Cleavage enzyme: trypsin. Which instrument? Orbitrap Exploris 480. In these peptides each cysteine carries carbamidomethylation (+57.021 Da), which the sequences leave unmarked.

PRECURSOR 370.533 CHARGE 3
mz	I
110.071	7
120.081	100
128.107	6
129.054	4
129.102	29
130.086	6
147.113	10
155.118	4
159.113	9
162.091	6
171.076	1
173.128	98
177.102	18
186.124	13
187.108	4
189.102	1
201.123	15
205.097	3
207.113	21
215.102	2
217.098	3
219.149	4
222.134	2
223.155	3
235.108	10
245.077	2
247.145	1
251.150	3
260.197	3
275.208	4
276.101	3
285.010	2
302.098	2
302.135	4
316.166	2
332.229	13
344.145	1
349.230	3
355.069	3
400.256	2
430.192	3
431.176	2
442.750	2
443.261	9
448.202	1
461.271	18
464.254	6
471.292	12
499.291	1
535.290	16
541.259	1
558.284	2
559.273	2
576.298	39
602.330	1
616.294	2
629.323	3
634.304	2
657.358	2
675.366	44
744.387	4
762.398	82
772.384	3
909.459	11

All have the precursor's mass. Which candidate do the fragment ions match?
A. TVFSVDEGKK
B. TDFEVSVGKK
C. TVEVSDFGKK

TVFSVDEGKK, candidate A.

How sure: 0.99
Peak identities: 120.081 = immonium F | 129.102 = y1-H2O+ | 130.086 = y1-NH3+ | 147.113 = y1+ | 159.113 = int SV-CO | 173.128 = a2+ | 186.124 = int GK | 187.108 = int SV | 201.123 = b2+ | 207.113 = int FS-CO | 215.102 = int VD | 217.098 = int FS-H2O | 219.149 = int VF-CO | 222.134 = y4-H2O++ | 235.108 = int FS | 245.077 = int DE | 247.145 = int VF | 275.208 = y2+ | 302.098 = int DEG | 302.135 = int SVD | 332.229 = y3+ | 344.145 = int VDE | 430.192 = int DEGK | 431.176 = int SVDE | 443.261 = y4-H2O+ | 461.271 = y4+ | 558.284 = y5-H2O+ | 559.273 = y5-NH3+ | 576.298 = y5+ | 657.358 = y6-H2O+ | 675.366 = y6+ | 744.387 = y7-H2O+ | 762.398 = y7+ | 909.459 = y8+